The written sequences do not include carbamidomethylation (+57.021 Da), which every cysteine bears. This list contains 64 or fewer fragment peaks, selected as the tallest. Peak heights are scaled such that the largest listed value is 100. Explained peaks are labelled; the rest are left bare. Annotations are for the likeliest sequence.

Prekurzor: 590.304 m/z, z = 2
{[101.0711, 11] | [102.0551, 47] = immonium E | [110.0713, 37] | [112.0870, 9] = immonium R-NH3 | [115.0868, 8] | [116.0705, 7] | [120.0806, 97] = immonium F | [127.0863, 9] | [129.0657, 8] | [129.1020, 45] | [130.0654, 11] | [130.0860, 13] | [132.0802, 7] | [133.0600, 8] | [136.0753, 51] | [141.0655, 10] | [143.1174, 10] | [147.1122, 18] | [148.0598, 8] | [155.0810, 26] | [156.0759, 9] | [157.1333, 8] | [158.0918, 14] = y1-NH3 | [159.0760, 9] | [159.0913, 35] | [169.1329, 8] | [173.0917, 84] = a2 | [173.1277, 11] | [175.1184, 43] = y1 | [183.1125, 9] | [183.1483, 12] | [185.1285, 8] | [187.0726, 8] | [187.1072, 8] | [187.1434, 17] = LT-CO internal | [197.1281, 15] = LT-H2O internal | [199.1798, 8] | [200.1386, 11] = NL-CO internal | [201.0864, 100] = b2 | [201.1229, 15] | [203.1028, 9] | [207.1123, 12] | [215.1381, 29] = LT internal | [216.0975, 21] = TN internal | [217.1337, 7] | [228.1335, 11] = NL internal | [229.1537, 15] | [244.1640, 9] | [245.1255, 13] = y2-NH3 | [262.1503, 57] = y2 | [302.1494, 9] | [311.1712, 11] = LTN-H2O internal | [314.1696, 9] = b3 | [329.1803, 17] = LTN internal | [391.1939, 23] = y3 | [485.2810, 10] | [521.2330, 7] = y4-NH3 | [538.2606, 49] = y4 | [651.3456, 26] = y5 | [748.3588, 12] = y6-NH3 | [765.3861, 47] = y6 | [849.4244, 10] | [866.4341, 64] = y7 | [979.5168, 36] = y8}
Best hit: AELTNLFESR - 99%
Mods: none; Molecular formula: C51H82N14O18; Calculated monoisotopic mass: 1178.5932 Da; Intensity explained: 63%; Backbone bonds with an ion: 8 of 9; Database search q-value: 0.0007; Observed mass: 1178.593 Da; Cleavage: one end was not made by the enzyme

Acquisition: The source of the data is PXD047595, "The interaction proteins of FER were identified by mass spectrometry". Organism(s): Arabidopsis thaliana. The sample: genotype: FER-GFP transgenic; treatment: FER-GFP pull-down. The proteins had been digested by trypsin. Instrument and fragmentation method: Q Exactive Plus, HCD.